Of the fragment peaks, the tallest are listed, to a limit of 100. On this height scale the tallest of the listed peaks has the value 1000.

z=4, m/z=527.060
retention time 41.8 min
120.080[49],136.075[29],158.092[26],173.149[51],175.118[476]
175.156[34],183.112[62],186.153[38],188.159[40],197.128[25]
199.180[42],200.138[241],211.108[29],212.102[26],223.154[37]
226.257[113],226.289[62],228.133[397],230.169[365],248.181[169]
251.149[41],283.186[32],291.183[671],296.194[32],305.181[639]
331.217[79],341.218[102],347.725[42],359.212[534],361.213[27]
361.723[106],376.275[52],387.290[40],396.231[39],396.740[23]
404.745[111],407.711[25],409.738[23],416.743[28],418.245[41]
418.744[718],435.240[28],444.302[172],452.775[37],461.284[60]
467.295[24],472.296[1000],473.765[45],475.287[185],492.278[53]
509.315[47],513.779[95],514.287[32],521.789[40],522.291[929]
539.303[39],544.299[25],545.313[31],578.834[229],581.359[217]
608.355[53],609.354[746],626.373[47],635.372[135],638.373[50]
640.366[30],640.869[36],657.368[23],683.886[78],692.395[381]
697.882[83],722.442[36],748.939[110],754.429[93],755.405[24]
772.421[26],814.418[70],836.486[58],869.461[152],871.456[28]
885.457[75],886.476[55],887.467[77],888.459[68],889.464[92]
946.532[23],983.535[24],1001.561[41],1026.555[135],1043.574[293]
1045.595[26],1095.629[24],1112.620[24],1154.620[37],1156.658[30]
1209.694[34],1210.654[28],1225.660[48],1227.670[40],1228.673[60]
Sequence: (tmt)-ELHINLIPNK(tmt)QD(cam)R 0.75
Assignments:
472.296  b(2)
522.291  y(6)++
609.354  b(3)
418.744  b(5)++
305.181  b(3)++
359.212  b(1)
175.118  y(1)
228.133  IN internal
692.395  y(9)++
230.169  tag ion
1043.574  y(6)
200.138  IN-CO internal
578.834  y(7)++
581.359  a(3)
475.287  b(6)++
444.302  a(2)
869.461  PNK(tmt)QD(cam) internal
1026.555  y(6)-NH3
635.372  y(8)++
748.939  y(10)++
361.723  b(4)++
341.218  INL internal
513.779  y(6)-NH3++
331.217  a(1)
683.886  y(9)-NH3++
836.486  b(5)
626.373  y(8)-H2O++
473.765  y(5)++
251.149  LH internal
223.154  LH-CO internal
722.442  b(4)
545.313  y(11)+++
1156.658  y(7)
416.743  y(4)++
158.092  y(1)-NH3
212.102  PN internal
946.532  y(5)
409.738  b(5)-H2O++

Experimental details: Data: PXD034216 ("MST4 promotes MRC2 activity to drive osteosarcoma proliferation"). Taxonomy: Homo sapiens. Recorded for this sample: strain: SaOS-2; material: osteosarcoma cells; tmt mix: MST4 overexpression and empty vector control, three replicates each. Digestion protease: trypsin. The peptide ions were fragmented by HCD; the mass spectrometer was Orbitrap Fusion.